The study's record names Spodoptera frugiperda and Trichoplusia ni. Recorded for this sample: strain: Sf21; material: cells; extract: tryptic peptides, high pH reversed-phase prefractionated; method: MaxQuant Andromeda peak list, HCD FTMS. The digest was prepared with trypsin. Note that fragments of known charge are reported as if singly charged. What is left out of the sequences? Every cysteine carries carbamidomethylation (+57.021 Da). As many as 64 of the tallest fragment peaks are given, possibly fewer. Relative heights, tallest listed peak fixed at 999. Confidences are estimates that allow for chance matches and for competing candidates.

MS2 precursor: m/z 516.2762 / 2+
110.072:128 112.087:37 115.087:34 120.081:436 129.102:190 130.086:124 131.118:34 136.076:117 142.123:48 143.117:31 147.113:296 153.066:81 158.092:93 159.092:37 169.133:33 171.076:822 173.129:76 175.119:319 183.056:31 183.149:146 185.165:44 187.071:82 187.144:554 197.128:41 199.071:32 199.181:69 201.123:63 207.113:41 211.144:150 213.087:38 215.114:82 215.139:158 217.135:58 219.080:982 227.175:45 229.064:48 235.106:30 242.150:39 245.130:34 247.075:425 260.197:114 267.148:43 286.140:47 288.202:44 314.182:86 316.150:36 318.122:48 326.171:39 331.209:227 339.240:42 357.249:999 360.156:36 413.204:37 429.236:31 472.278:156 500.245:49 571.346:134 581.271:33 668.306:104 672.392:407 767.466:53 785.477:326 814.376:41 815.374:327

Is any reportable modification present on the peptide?
Nope.

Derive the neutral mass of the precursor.
Multiplying (m/z − 1.00728) by 2 gives a neutral mass of 1030.538 Da.

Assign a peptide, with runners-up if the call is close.
DMLTVDPLK
Reliability: almost certain

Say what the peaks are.
y1 147.113; y2 260.197; y3 357.249; y4 472.278; y5 571.346; y6 672.392; y7 785.477; b2 247.075; b3 360.156; y1-H2O 129.102; y1-NH3 130.086; y3-H2O 339.240; y7-H2O 767.466; b2-H2O 229.064; a2 219.080; internal-TV-CO 173.129; internal-PL-CO 183.149; internal-LT-CO 187.144; internal-LT-H2O 197.128; internal-TV 201.123; internal-PL 211.144; internal-DP 213.087; internal-LT 215.139; internal-ML-CO 217.135; internal-ML 245.130; internal-TVD 316.150; internal-DPL 326.171; internal-TVDP 413.204; internal-LTVD 429.236

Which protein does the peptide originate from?
SFRICE_007438 (SFRICE_007438, A0A2H1VQ17, Spodoptera frugiperda), residues 265 to 273 (not unique: other genes encoding it, 2).

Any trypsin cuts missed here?
None were missed.

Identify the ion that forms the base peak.
m/z 357.249 = y3; the last 3 residues (PLK), charge 1+.

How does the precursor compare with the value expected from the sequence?
Error +0.9 ppm vs. calculated m/z 516.2757.